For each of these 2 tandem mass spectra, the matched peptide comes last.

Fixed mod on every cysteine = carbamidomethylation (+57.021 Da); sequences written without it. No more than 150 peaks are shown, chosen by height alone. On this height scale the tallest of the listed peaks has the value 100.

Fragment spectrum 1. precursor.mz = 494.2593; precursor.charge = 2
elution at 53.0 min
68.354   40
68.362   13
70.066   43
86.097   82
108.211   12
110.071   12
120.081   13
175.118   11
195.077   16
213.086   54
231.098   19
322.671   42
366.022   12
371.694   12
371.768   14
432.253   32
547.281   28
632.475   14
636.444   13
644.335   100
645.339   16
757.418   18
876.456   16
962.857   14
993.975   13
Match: ETLPDGTVR - 99%
Mods: none; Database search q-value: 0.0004
Fragment ions: 70.066 is immonium P; 86.097 is immonium L/I; 175.118 is y1; 213.086 is b2-H2O; 231.098 is b2; 322.671 is y6++; 432.253 is y4; 547.281 is y5; 644.335 is y6; 645.339 is y6 iso1; 757.418 is y7

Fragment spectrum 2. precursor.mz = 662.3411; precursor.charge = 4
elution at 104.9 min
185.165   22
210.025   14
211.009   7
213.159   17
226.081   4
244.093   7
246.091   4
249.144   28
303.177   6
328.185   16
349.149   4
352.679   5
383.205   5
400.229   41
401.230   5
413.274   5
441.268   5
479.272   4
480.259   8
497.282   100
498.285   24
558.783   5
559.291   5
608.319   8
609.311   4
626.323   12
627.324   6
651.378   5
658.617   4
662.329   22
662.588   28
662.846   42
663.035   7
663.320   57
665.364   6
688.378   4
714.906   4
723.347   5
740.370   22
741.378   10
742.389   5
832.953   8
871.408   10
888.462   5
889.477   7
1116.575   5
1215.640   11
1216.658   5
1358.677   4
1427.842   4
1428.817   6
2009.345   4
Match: VIDLKGDSKCVLVYGQMNEPPGAR - 90%
Mods: only the fixed ones; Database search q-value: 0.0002
Fragment ions: 185.165 is a2; 213.159 is b2; 226.081 is int NE-H2O; 244.093 is int NE; 246.091 is int MN; 249.144 is y5++; 303.177 is y3; 328.185 is b3; 349.149 is int YGQ; 383.205 is y4-NH3; 400.229 is y4; 401.230 is y4 iso1; 413.274 is a4; 441.268 is b4; 480.259 is y5-NH3; 497.282 is y5; 498.285 is y5 iso1; 558.783 is b10++; 608.319 is b11++; 626.323 is y6; 627.324 is y6 iso1; 723.347 is y7-NH3; 740.370 is y7; 741.378 is y7 iso1; 871.408 is y8; 888.462 is b16++; 1116.575 is b10; 1215.640 is b11

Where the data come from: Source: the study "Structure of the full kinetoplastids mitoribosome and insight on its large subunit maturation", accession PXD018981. The study's record names Leishmania tarentolae and Trypanosoma cruzi cruzi. Proteins were digested with trypsin. Instrument | Q Exactive.